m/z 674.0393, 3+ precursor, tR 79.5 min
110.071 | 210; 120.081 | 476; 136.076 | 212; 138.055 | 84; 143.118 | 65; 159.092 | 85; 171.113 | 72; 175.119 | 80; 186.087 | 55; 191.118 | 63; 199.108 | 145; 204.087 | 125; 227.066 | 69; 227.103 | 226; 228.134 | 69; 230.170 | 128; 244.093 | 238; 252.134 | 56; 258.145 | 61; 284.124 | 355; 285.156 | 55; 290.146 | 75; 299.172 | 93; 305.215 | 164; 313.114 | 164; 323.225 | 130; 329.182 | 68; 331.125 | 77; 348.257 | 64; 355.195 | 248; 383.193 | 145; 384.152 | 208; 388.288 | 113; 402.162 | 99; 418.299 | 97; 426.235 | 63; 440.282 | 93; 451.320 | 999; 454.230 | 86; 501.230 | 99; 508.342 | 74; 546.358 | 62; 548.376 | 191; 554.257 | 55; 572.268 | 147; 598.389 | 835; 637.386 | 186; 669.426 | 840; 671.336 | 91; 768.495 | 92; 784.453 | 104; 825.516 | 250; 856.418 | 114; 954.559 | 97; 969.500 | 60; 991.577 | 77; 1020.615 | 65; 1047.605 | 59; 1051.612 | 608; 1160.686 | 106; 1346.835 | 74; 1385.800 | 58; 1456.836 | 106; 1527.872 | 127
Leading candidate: DQSAVAVQGLPEGVAFK(+304.21) (confident, 99%)
Calculated monoisotopic mass: 2019.0961 Da
Precursor mass error: -0.0 ppm
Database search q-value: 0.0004
Protein: General transcription factor II-I (Gtf2i, Q5U2Y1)
Protein positions: 144-160
Fragment ions:
451.32	y1
598.39	y2
669.43	y3
768.50	y4
825.52	y5
954.56	y6
1051.61	y7
244.09	b2
331.13	b3
402.16	b4
501.23	b5
572.27	b6
671.34	b7
856.42	b9
969.50	b10
227.07	b2-NH3
313.11	b3-H2O
384.15	b4-H2O
554.26	b6-H2O
143.12	internal AV-CO
171.11	internal AV
186.09	internal QG
199.11	internal PE-CO
227.10	internal PE
228.13	internal VQ
258.15	internal SAV
284.12	internal PEG
285.16	internal VQG
299.17	internal AVQ
329.18	internal SAVA
383.19	internal PEGV
454.23	internal PEGVA
120.08	immonium F
305.22	intact tag

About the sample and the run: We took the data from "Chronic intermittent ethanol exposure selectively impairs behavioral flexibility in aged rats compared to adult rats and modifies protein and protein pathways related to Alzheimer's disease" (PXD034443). Species sampled: Rattus norvegicus. Sample details: material: hippocampus; time: young adult (8 weeks old at start); tmt mix: ethanol gavage and water gavage rats; fraction: 19. The protease here was trypsin. MS used: Q Exactive HF.